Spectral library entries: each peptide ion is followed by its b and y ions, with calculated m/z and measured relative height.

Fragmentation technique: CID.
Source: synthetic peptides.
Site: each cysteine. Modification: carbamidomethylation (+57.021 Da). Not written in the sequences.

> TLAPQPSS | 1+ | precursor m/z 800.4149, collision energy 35
```
(290.135 180) (y3)
(418.193 10) (y4)
(511.287 180) (b5)
(515.246 1000) (y5)
(586.283 270) (y6)
(608.340 10) (b6)
(695.372 90) (b7)
```

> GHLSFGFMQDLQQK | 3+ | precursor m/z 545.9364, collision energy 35
```
(258.661 33) (y4++)
(275.171 133) (y2)
(300.150 50) (b6++)
(308.172 33) (b3)
(316.174 33) (y5++)
(373.685 167) (b7++)
(380.203 300) (y6++)
(395.204 50) (b4)
(403.230 417) (y3)
(439.205 883) (b8++)
(445.724 450) (y7++)
(503.234 1000) (b9++)
(516.314 467) (y4)
(519.258 533) (y8++)
(560.748 267) (b10++)
(599.294 200) (b6)
(617.290 633) (b11++)
(621.303 100) (y10++)
(631.341 817) (y5)
(664.819 100) (y11++)
(681.319 666) (b12++)
(721.361 133) (y12++)
(745.348 833) (b13++)
(746.362 983) (b7)
(759.400 683) (y6)
(789.890 133) (y13++)
(877.403 233) (b8)
(890.440 183) (y7)
(1005.461 33) (b9)
```

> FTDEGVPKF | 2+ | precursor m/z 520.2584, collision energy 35
```
(166.086 30) (y1)
(249.123 130) (b2)
(294.181 50) (y2)
(364.150 50) (b3)
(391.234 1000) (y3)
(437.719 30) (b8++)
(446.724 20) (y8++)
(490.302 50) (y4)
(493.193 90) (b4)
(547.324 170) (y5)
(550.214 30) (b5)
(649.283 480) (b6)
(676.366 70) (y6)
(746.336 30) (b7)
(791.393 490) (y7)
(874.430 40) (b8)
(892.441 70) (y8)
```

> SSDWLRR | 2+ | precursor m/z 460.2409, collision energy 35
```
(175.071 110) (b2)
(290.098 20) (b3)
(315.695 1000) (y4++)
(331.220 20) (y2)
(373.209 80) (y5++)
(416.725 30) (y6++)
(444.304 30) (y3)
(476.178 10) (b4)
(589.262 10) (b5)
(745.410 120) (y5)
```

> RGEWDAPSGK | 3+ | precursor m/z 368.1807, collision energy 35
```
(147.113 40) (y1)
(194.613 290) (y4++)
(204.134 40) (y2)
(214.130 20) (b2)
(230.132 150) (y5++)
(265.130 180) (b4++)
(287.645 80) (y6++)
(291.166 230) (y3)
(322.643 220) (b5++)
(343.172 120) (b3)
(358.162 1000) (b6++)
(380.685 30) (y7++)
(388.219 760) (y4)
(406.688 30) (b7++)
(445.206 20) (y8++)
(450.204 60) (b8++)
(459.256 410) (y5)
(473.717 10) (y9++)
(478.715 90) (b9++)
(529.252 70) (b4)
(574.283 80) (y6)
(644.279 270) (b5)
(715.316 100) (b6)
```

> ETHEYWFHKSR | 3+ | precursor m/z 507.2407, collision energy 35
```
(175.119 20) (y1)
(262.151 70) (y2)
(264.156 100) (y4++)
(337.690 70) (y5++)
(368.156 10) (b3)
(390.246 170) (y3)
(430.730 1000) (y6++)
(497.199 40) (b4)
(512.262 200) (y7++)
(527.305 170) (y4)
(576.783 300) (y8++)
(645.312 230) (y9++)
(660.262 10) (b5)
(673.302 20) (b10++)
(674.373 60) (y5)
(695.836 20) (y10++)
(846.342 20) (b6)
```

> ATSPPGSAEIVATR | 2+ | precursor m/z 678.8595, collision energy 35
```
(276.167 10) (y2)
(347.204 50) (y3)
(446.272 30) (y4)
(500.775 50) (y10++)
(549.301 1000) (y11++)
(559.356 30) (y5)
(592.817 460) (y12++)
(598.283 20) (b7)
(643.341 40) (y13++)
(669.320 570) (b8)
(688.399 10) (y6)
(759.436 30) (y7)
(798.363 30) (b9)
(846.468 20) (y8)
(903.489 30) (y9)
(911.447 20) (b10)
(1000.542 110) (y10)
(1010.515 50) (b11)
(1081.552 20) (b12)
(1097.595 50) (y11)
(1184.627 30) (y12)
```

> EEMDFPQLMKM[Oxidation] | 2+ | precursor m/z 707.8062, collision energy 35
```
(259.092 40) (b2)
(294.148 160) (y2)
(382.196 10) (y6++)
(390.133 20) (b3)
(425.189 160) (y3)
(455.730 40) (y7++)
(505.160 40) (b4)
(538.273 190) (y4)
(578.764 130) (y9++)
(625.283 70) (b10++)
(643.285 10) (y10++)
(652.228 130) (b5)
(666.331 80) (y5)
(763.384 1000) (y6)
(877.340 80) (b7)
(910.453 190) (y7)
(990.424 100) (b8)
(1025.479 100) (y8)
(1121.464 80) (b9)
(1156.520 70) (y9)
(1249.559 40) (b10)
```

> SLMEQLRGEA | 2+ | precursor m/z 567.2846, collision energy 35
```
(201.123 70) (b2)
(276.119 50) (y3)
(332.164 30) (b3)
(429.729 40) (b7++)
(432.220 180) (y4)
(458.239 70) (b8++)
(461.206 60) (b4)
(467.227 350) (y8++)
(522.761 1000) (b9++)
(523.769 20) (y9++)
(545.304 140) (y5)
(589.265 40) (b5)
(673.363 110) (y6)
(702.349 100) (b6)
(802.405 180) (y7)
(858.450 220) (b7)
(915.472 30) (b8)
(933.446 180) (y8)
```

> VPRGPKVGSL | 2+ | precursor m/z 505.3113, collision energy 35
```
(197.128 30) (b2)
(219.134 110) (y2)
(254.156 80) (b5++)
(276.155 70) (y3)
(318.203 150) (b6++)
(329.200 10) (y7++)
(353.230 90) (b3)
(367.737 600) (b7++)
(375.224 80) (y4)
(396.248 300) (b8++)
(407.251 90) (y8++)
(410.251 80) (b4)
(439.764 1000) (b9++)
(455.777 830) (y9++)
(600.372 40) (y6)
(635.399 610) (b6)
(657.393 120) (y7)
(734.467 370) (b7)
(791.489 140) (b8)
(813.494 60) (y8)
(878.521 30) (b9)
(910.547 40) (y9)
```

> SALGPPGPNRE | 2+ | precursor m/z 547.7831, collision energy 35
```
(272.160 60) (b3)
(304.162 30) (y2)
(329.182 130) (b4)
(335.169 40) (y6++)
(383.696 1000) (y7++)
(412.206 250) (y8++)
(418.204 20) (y3)
(426.235 50) (b5)
(468.749 580) (y9++)
(474.257 280) (b10++)
(504.267 20) (y10++)
(515.257 140) (y4)
(523.287 60) (b6)
(572.279 50) (y5)
(580.309 40) (b7)
(669.331 170) (y6)
(766.384 350) (y7)
(791.405 20) (b9)
(823.406 320) (y8)
(936.490 30) (y9)
(947.506 10) (b10)
```